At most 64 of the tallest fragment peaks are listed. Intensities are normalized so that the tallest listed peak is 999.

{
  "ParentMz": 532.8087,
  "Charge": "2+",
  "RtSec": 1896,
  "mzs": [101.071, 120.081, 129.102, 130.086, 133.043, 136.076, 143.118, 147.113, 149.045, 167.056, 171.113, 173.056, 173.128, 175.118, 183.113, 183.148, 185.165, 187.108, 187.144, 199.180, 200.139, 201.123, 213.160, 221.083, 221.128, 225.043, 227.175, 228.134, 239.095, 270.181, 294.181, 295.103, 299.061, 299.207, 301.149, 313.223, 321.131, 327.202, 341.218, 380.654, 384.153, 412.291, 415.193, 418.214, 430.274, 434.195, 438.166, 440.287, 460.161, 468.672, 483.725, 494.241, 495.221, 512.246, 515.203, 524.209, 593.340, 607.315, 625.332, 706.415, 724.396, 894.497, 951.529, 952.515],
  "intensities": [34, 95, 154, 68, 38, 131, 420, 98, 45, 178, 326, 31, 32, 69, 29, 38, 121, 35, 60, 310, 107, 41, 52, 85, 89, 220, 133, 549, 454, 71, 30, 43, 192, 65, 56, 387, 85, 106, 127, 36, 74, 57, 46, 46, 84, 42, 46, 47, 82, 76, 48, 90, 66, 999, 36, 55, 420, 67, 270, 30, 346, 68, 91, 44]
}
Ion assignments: 147.113 = y1 | 301.149 = y3 | 415.193 = y4 | 512.246 = y5 | 625.332 = y6 | 724.396 = y7 | 894.497 = y9 | 951.529 = y10 | 171.113 = b2 | 228.134 = b3 | 341.218 = b4 | 440.287 = b5 | 129.102 = y1-H2O | 130.086 = y1-NH3 | 187.108 = y2-NH3 | 495.221 = y5-NH3 | 607.315 = y6-H2O | 143.118 = a2 | 200.139 = a3 | 313.223 = a4 | 412.291 = a5 | 185.165 = int(IV-CO) | 213.160 = int(IV) | 270.181 = int(GIV) | 327.202 = int(GGIV)
Call: LGGIVLPND[-18.0106]GK (0.90)
Error: +0.2 ppm; Share of listed intensity explained: 56%; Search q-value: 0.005; Measured neutral mass: 1063.603 Da; Order not fixed by the main ion series: D9-G10

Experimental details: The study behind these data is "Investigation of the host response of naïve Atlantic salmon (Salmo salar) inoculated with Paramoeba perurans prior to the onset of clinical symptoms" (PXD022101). The origin of the sample is Salmo salar. Serum diluted in Tris/SDS buffer, reduced with DTT, FASP clean-up, iodoacetamide alkylation, trypsin digestion, C18 StageTip desalting; 60 min C18 nanoLC gradient, Q Exactive data-dependent top-12 HCD, label-free. The sample: material: blood serum. Protease used: trypsin. Recorded with HCD fragmentation (instrument: Q Exactive).